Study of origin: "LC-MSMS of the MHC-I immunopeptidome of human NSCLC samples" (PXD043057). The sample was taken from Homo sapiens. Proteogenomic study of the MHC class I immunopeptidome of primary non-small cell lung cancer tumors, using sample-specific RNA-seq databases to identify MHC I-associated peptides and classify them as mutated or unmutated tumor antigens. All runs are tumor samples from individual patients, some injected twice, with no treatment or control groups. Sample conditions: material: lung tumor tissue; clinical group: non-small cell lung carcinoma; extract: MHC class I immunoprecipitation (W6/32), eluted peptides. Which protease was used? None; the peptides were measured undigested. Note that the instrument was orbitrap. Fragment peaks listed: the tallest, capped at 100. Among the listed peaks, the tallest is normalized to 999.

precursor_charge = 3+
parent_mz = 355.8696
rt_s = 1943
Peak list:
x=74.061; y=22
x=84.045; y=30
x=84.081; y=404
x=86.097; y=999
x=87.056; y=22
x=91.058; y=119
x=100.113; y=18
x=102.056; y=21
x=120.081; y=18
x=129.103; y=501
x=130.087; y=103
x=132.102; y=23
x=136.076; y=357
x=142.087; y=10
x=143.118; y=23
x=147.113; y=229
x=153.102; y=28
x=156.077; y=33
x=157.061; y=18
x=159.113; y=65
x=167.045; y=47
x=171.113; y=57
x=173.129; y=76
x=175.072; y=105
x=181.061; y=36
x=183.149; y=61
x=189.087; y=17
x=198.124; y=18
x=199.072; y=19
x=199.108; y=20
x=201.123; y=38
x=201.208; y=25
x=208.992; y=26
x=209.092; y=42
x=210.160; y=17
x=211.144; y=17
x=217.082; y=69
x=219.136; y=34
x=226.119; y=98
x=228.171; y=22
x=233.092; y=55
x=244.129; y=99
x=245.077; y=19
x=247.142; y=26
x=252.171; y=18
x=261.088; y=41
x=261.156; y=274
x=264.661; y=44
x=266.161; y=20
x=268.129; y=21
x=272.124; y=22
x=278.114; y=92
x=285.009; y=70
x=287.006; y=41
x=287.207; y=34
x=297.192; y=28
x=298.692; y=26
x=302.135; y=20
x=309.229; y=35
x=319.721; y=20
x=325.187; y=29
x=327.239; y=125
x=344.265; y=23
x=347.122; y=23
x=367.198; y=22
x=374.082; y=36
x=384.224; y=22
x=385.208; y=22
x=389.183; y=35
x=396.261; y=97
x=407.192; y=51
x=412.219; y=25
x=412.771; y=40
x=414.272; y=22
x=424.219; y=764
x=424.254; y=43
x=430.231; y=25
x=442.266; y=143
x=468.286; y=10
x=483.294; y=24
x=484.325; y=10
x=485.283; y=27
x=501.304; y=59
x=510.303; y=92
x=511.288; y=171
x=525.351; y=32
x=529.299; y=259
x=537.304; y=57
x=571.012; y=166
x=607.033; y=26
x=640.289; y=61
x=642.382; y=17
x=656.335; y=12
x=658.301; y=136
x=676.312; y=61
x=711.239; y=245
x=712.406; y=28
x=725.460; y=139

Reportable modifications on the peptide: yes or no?
Nope.

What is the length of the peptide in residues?
9 residues in total.

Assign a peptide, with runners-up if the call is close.
KVVDSLYNK (0.99)

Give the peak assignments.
{"y(1)": 147.113, "y(1)++": 74.061, "y(2)": 261.156, "y(3)": 424.219, "y(4)": 537.304, "b(2)": 228.171, "b(3)": 327.239, "b(4)": 442.266, "b(5)": 529.299, "b(6)": 642.382, "y(1)-H2O": 129.103, "y(1)-NH3": 130.087, "y(2)-NH3": 244.129, "y(3)-NH3": 407.192, "b(2)-H2O": 210.160, "b(2)-NH3": 211.144, "b(3)-H2O": 309.229, "b(4)-H2O": 424.254, "b(5)-H2O": 511.288, "a(4)": 414.272, "a(5)": 501.304, "internal SL-CO": 173.129, "internal SL": 201.123, "internal YN": 278.114, "internal VDS": 302.135, "Imm-K-NH3": 84.081, "Imm-L/I": 86.097, "Imm-N": 87.056, "Imm-Y": 136.076}